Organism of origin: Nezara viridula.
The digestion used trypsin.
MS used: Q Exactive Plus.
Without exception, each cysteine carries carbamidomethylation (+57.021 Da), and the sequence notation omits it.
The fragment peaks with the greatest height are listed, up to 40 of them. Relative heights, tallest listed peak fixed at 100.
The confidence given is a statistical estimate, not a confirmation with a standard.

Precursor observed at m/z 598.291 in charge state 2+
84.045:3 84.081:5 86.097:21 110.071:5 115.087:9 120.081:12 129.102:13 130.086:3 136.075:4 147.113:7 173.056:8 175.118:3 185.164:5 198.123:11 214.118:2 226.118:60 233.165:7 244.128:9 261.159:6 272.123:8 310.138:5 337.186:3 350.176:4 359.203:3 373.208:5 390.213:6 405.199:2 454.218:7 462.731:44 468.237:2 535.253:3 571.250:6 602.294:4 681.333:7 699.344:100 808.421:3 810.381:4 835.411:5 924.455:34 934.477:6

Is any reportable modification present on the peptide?
Yes, it carries deamidation on N8.

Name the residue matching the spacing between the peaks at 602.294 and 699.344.
Gap: 97.050 | Match: proline (P) | Residue mass: 97.053

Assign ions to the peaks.
147.113: y1 +K
390.213: y3 +GW
602.294: y5 +PN[+0.9840]
699.344: y6 +P
350.176: y6 2+
924.455: y8 +PQ
462.731: y8 2+
173.056: b2 +DG
272.123: b3 +V
129.102: y1-H2O
130.086: y1-NH3
810.381: y7-NH3
454.218: y8-NH3 2+
244.128: a3
198.123: int(PQ-CO)
226.118: int(PQ)
310.138: int(PPN[+0.9840])
535.253: int(PQPPN[+0.9840])
84.045: immonium Q-NH3
84.081: immonium K-NH3

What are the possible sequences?
DGVPQPPN[+0.9840]GWK
Confidence in the match: confident, 98%